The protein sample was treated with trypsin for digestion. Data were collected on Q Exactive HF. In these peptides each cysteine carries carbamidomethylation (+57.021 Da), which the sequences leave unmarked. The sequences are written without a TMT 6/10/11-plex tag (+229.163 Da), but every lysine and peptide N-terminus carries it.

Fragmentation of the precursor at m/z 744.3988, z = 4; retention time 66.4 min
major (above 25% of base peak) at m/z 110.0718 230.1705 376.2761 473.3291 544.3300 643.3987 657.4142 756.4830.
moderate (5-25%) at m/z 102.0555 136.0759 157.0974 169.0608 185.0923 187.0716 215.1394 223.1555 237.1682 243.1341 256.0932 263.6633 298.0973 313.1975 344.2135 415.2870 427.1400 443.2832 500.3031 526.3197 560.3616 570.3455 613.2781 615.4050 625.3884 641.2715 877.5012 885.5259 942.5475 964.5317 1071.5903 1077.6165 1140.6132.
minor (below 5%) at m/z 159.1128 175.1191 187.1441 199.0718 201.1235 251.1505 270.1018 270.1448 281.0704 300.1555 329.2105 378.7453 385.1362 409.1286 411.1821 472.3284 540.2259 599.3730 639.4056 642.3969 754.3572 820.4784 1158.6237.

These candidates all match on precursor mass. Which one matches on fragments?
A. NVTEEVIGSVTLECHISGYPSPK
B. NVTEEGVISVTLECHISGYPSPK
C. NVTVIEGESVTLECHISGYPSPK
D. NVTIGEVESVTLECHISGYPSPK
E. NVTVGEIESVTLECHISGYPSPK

Answer: C
Matches among the b and y ions: 15 for A, 15 for B, 19 for C, 16 for D and 17 for E.

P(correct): 99%
Annotated peaks: y(1) 376.2761, y(2) 473.3291, y(2)++ 237.1682, y(3) 560.3616, y(4) 657.4142, y(4)++ 329.2105, y(5) 820.4784, y(6) 877.5012, y(7) 964.5317, y(8) 1077.6165, b(1) 344.2135, b(2) 443.2832, b(3) 544.3300, b(4) 643.3987, b(5) 756.4830, b(6) 885.5259, b(7) 942.5475, b(8) 1071.5903, b(9) 1158.6237, y(4)-H2O 639.4056, b(3)-H2O 526.3197, b(4)-H2O 625.3884, b(9)-H2O 1140.6132, a(2) 415.2870, a(4) 615.4050, int. PS-CO 157.0974, int. EG-H2O 169.0608, int. PS 185.0923, int. EG 187.0716, int. TL-CO 187.1441, int. VT 201.1235, int. TL 215.1394, int. HI-CO 223.1555, int. IE 243.1341, int. HI 251.1505, int. CH-CO 270.1018, int. CH 298.0973, int. IEG 300.1555, int. ECH-H2O 409.1286, int. CHI 411.1821, int. ECH 427.1400, int. LECH 540.2259, imm E 102.0555, imm H 110.0718, imm Y 136.0759, intact tag 230.1705